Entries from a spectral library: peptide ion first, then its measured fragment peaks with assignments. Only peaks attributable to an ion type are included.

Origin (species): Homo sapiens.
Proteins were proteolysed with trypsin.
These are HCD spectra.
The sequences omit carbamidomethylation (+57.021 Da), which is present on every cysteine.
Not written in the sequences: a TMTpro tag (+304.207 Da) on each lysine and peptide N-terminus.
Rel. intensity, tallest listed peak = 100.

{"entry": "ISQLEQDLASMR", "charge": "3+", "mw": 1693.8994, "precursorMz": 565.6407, "peaks": [[158.092, 6.9, "y1-17"], [175.119, 21.7, "y1"], [244.092, 7.5, "QD internal"], [289.132, 7.1, "y2-17"], [305.215, 17.3, "cleaved tag"], [376.164, 9.4, "y3-17"], [390.304, 11.0, "a1"], [393.191, 20.8, "y3"], [418.299, 51.2, "b1"], [464.228, 35.7, "y4"], [487.320, 24.1, "b2-18"], [505.331, 32.9, "b2"], [577.311, 50.9, "y5"], [605.394, 16.1, "a3"], [615.378, 18.6, "b3-18"], [633.389, 100.0, "b3"], [692.337, 41.7, "y6"], [718.477, 6.9, "a4"], [746.472, 25.4, "b4"], [803.370, 18.9, "y7-17"], [820.395, 47.2, "y7"], [931.425, 9.7, "y8-18"], [949.438, 26.4, "y8"]]}
Assignment confidence: very strong